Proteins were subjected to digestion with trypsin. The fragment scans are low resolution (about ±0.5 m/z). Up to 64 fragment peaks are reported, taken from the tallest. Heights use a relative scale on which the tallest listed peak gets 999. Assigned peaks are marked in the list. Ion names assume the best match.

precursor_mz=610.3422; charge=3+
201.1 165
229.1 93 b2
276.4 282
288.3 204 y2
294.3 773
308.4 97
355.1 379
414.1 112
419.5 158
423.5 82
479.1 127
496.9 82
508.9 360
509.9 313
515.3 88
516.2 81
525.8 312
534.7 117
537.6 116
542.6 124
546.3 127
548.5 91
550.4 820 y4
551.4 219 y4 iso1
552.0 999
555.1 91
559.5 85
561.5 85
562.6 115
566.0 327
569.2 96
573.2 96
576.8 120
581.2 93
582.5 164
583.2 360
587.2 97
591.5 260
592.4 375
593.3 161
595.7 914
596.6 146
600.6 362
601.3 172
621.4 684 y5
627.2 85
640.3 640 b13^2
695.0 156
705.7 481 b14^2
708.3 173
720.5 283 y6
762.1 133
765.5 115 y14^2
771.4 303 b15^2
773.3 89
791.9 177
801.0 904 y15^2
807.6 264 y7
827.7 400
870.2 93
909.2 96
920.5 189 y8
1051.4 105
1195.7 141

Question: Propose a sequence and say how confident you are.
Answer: DIANPLATILSVAMMLR - strong, 95%

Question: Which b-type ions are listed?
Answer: b2, b13, b14 and b15.

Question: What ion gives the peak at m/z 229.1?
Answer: mz=229.1; ion=b2; description=the first 2 residues (DI), charge 1+

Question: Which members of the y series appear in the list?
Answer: y2, y4, y5, y6, y7, y8, y14 and y15.

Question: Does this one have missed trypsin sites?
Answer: There are none.